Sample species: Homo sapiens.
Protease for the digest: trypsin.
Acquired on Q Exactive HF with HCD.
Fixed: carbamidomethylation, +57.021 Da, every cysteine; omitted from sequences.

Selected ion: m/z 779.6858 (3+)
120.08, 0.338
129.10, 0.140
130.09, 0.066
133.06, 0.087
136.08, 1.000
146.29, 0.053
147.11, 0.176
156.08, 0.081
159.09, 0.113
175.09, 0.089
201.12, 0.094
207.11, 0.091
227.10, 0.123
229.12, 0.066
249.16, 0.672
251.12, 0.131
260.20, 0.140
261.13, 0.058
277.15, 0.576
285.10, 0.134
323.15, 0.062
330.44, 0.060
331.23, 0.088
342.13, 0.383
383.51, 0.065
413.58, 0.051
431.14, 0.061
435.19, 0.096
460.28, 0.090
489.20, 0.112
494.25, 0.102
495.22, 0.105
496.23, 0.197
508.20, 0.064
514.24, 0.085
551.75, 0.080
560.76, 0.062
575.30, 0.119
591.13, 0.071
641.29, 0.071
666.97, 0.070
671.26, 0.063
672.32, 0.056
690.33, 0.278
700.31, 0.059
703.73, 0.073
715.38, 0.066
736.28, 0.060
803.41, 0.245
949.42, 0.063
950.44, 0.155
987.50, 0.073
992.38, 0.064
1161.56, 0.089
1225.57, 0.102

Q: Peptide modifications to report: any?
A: Yes. Modification list: oxidation on M13.

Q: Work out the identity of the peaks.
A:
y1 147.11
y2 260.20
y3 331.23
y4 460.28
y5 575.30
y6 690.33
y7 803.41
y8 950.44
y11 1225.57
b2 277.15
b8 949.42
y1-H2O 129.10
y1-NH3 130.09
y6-H2O 672.32
y9-CH4SO 987.50
y10-H2O++ 560.76
y11-CH4SO 1161.56
a2 249.16
internal ID-CO 201.12
internal PE 227.10
internal ID 229.12
internal M[Oxidation]I 261.13
internal PED 342.13
internal DDEA 431.14
internal PSYS 435.19
internal FPED 489.20
Imm-F 120.08
Imm-Y 136.08

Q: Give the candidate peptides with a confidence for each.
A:
* YLFPEDPSYSSTM[Oxidation]IDDEALK | very strong

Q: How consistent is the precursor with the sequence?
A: From the calculated m/z, 779.6875, an error of -2.2 ppm follows.